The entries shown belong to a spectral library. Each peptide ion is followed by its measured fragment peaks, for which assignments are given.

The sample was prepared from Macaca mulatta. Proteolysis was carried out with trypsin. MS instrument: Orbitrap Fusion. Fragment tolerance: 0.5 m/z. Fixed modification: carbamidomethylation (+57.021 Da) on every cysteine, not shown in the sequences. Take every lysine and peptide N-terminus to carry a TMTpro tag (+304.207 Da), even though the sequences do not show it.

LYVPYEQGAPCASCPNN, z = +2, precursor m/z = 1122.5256
<pre>
1) 344.11=44 [y3]
2) 418.38=40 [b1]
3) 504.16=62 [y4]
4) 581.32=179 [b2]
5) 582.31=31 [b2 13C]
6) 591.26=34 [y5]
7) 652.33=37 [a3]
8) 662.25=24 [y6]
9) 679.43=31
10) 680.41=516 [b3]
11) 680.79=44
12) 681.13=24
13) 681.48=177
14) 787.26=22
15) 827.31=22
16) 880.96=25
17) 901.30=42 [y8-H2O]
18) 902.35=74 [y8-NH3]
19) 903.28=25 [y8-NH3 13C]
20) 907.09=28
21) 919.34=997 [y8]
22) 920.32=457 [y8 13C]
23) 921.08=78
24) 921.53=71
25) 940.50=103 [b5]
26) 941.56=84
27) 990.33=49 [y9]
28) 991.41=21 [y9 13C]
29) 992.37=30
30) 1003.19=22
31) 1008.66=22
32) 1020.30=30
33) 1034.10=24
34) 1047.39=156 [y10]
35) 1047.91=42
36) 1048.32=76
37) 1049.27=22
38) 1049.72=21
39) 1056.29=23
40) 1056.97=26
41) 1060.32=24
42) 1063.15=25
43) 1068.18=25
44) 1069.51=147 [b6]
45) 1070.50=74 [b6 13C]
46) 1071.27=31
47) 1071.97=50
48) 1081.60=30
49) 1090.43=37
50) 1094.71=28
51) 1099.30=31
52) 1102.81=28
53) 1107.17=21
54) 1110.57=38
55) 1169.10=21
56) 1175.44=35 [y11]
57) 1176.54=57
58) 1177.52=22
59) 1197.60=164 [b7]
60) 1198.61=116 [b7 13C]
61) 1199.52=25
62) 1213.39=27
63) 1214.06=25
64) 1222.38=26
65) 1234.27=23
66) 1254.64=45 [b8]
67) 1255.66=48
68) 1257.29=26
69) 1304.54=68 [y12]
70) 1305.38=53 [y12 13C]
71) 1306.24=28
72) 1324.67=28
73) 1325.21=42
74) 1325.67=999 [b9]
75) 1326.65=844 [b9 13C]
76) 1327.66=172
77) 1338.17=34
78) 1339.01=24
79) 1347.68=24
80) 1391.94=24
81) 1547.48=57 [y14-NH3]
82) 1548.68=23 [y14-NH3 13C]
83) 1564.60=536 [y14]
84) 1565.58=564
85) 1566.53=127
86) 1582.78=46 [b11]
87) 1583.70=32 [b11 13C]
88) 1653.75=77 [b12]
89) 1654.77=78 [b12 13C]
90) 1663.67=58 [y15]
91) 1664.63=44 [y15 13C]
92) 1665.67=22
93) 1740.80=125 [b13]
94) 1741.60=59 [b13 13C]
95) 1741.94=67
96) 1742.70=22
97) 1827.61=41
98) 1900.88=176 [b14]
99) 1901.89=260
100) 1902.82=68
</pre>
Assignment confidence: 99%

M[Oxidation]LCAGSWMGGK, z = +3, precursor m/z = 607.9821
<pre>
1) 348.74=29
2) 441.76=30 [y5++]
3) 442.30=16
4) 451.33=107 [y1]
5) 460.30=22
6) 461.73=20
7) 470.75=27 [b6++]
8) 471.26=17
9) 507.48=24
10) 508.37=245 [y2]
11) 509.35=31 [y2 13C]
12) 519.10=15
13) 527.18=17
14) 540.81=83
15) 541.30=19
16) 546.38=18
17) 547.38=41
18) 548.37=15
19) 549.36=22 [y8++]
20) 549.85=44
21) 550.32=27
22) 554.46=81
23) 554.84=585 [b7-H2O++]
24) 555.30=244
25) 555.74=62
26) 556.18=16
27) 558.95=19
28) 563.34=58
29) 563.82=308 [b7++]
30) 564.34=205
31) 564.89=22
32) 565.42=999 [y3 or b2]
33) 565.88=31
34) 566.42=181
35) 567.10=20
36) 570.85=25
37) 571.38=17
38) 580.42=36
39) 581.34=19
40) 586.38=309
41) 586.91=118
42) 587.47=17
43) 587.98=24
44) 589.31=20
45) 590.14=24
46) 591.59=21
47) 592.08=37
48) 594.75=22
49) 595.89=82
50) 596.55=51
51) 598.83=19
52) 599.29=31
53) 600.05=15
54) 601.71=18
55) 602.03=55
56) 602.43=15
57) 619.61=21
58) 620.26=46
59) 620.83=29
60) 628.85=70
61) 629.36=552 [y9++ or b8++]
62) 629.84=248
63) 630.32=71
64) 630.79=21
65) 636.51=16
66) 648.82=25
67) 649.31=32
68) 649.91=23
69) 652.04=22
70) 657.19=26
71) 657.88=270 [b9++]
72) 658.40=160
73) 658.82=16
74) 659.16=18
75) 670.51=42
76) 671.55=15
77) 672.04=17
78) 676.78=15
79) 685.84=23
80) 686.36=138
81) 686.89=85
82) 687.35=19
83) 688.74=15
84) 694.90=15
85) 695.42=27
86) 696.50=208 [y4]
87) 697.40=87
88) 725.40=25 [b3]
89) 755.43=25
90) 796.44=27 [b4]
91) 853.57=50 [b5]
92) 854.46=20 [b5 13C]
93) 922.50=53 [b6-H2O]
94) 923.44=15 [b6-H2O 13C]
95) 940.53=63 [b6]
96) 941.53=20 [b6 13C]
97) 1040.52=17
98) 1041.62=15
99) 1126.63=70 [b7]
100) 1127.67=21 [b7 13C]
</pre>
Assignment confidence: 99%